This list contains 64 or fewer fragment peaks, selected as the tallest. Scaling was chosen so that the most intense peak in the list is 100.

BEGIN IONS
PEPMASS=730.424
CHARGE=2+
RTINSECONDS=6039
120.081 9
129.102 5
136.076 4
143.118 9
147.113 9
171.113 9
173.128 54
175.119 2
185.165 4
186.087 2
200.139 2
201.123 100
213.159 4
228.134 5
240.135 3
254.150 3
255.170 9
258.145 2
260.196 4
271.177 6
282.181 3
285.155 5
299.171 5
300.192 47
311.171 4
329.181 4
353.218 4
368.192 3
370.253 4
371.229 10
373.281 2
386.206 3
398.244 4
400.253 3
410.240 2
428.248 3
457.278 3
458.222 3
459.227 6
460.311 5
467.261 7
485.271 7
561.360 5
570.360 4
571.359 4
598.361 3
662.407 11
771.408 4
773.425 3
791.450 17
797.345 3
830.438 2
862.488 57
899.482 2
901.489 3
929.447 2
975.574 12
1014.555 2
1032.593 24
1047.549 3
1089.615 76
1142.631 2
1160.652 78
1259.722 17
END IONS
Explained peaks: 147.113 -> y1 +K, 260.196 -> y2 +L, 373.281 -> y3 +L, 460.311 -> y4 +S, 561.360 -> y5 +T, 662.407 -> y6 +T, 791.450 -> y7 +E, 862.488 -> y8 +A, 975.574 -> y9 +I, 1032.593 -> y10 +G, 1089.615 -> y11 +G, 1160.652 -> y12 +A, 1259.722 -> y13 +V, 201.123 -> b2 +SL, 300.192 -> b3 +V, 371.229 -> b4 +A, 428.248 -> b5 +G, 485.271 -> b6 +G, 598.361 -> b7 +I, 899.482 -> b10 +AET, 129.102 -> y1-H2O, 1142.631 -> y12-H2O, 282.181 -> b3-H2O, 353.218 -> b4-H2O, 410.240 -> b5-H2O, 467.261 -> b6-H2O, 173.128 -> a2, 400.253 -> a5, 457.278 -> a6, 570.360 -> a7, 143.118 -> int. VA-CO, 171.113 -> int. VA, 185.165 -> int. LV-CO, 186.087 -> int. AGG, 213.159 -> int. LV, 228.134 -> int. VAG, 285.155 -> int. VAGG, 299.171 -> int. AGGI
Top candidate: SLVAGGIAETTSLLK
Assignment confidence: secure
Mods: none
Calculated mass: 1458.8294 Da
Intensity explained: 87%
Bonds covered: 13 of 14
Measured neutral mass: 1458.833 Da

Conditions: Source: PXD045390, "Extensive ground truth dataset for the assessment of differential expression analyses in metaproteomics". For digestion, trypsin was used. Spectra were acquired by HCD fragmentation; the instrument was Orbitrap Exploris 480.